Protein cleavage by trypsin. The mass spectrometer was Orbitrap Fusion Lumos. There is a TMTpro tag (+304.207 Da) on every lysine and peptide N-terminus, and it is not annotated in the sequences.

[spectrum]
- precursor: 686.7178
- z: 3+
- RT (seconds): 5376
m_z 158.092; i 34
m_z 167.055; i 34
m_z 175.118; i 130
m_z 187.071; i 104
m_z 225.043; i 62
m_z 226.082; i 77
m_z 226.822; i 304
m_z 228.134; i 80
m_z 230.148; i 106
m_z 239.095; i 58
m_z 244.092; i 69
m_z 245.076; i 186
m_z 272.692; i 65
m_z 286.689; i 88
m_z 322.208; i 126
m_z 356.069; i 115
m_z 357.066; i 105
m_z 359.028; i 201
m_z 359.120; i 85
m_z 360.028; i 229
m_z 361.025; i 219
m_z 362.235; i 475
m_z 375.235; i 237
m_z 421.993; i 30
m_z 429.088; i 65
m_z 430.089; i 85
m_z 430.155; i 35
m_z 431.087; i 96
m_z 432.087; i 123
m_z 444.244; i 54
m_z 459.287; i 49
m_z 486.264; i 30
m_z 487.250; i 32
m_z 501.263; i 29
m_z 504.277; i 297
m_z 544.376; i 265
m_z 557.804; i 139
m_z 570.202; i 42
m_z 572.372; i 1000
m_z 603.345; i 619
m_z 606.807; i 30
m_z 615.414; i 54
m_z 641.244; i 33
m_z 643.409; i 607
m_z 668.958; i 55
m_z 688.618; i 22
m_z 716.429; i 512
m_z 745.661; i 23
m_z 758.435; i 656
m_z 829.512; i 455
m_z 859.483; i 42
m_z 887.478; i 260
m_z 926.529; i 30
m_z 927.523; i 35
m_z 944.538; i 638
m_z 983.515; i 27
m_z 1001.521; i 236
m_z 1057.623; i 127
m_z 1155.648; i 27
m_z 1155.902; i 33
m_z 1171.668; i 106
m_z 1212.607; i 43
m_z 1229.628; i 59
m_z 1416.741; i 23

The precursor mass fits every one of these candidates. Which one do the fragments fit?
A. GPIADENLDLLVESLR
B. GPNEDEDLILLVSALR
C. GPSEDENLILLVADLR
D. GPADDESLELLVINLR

Which one? A, GPIADENLDLLVESLR.

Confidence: very high
Ion assignments: y1-17 at 158.092, y1 at 175.118, internal-AD at 187.071, internal-EN-18 at 226.082, internal-NL at 228.134, internal-EN at 244.092, internal-DE at 245.076, internal-DEN at 359.120, b1 at 362.235, y3 at 375.235, internal-ADEN at 430.155, b2 at 459.287, y4-18 at 486.264, y4-17 at 487.250, y4 at 504.277, a3 at 544.376, b3 at 572.372, y5 at 603.345, a4 at 615.414, b4 at 643.409, y6 at 716.429, b5 at 758.435, y7 at 829.512, a6 at 859.483, b6 at 887.478, y8-18 at 926.529, y8 at 944.538, b7-18 at 983.515, b7 at 1001.521, y9 at 1057.623, y10 at 1171.668, b9-17 at 1212.607, b9 at 1229.628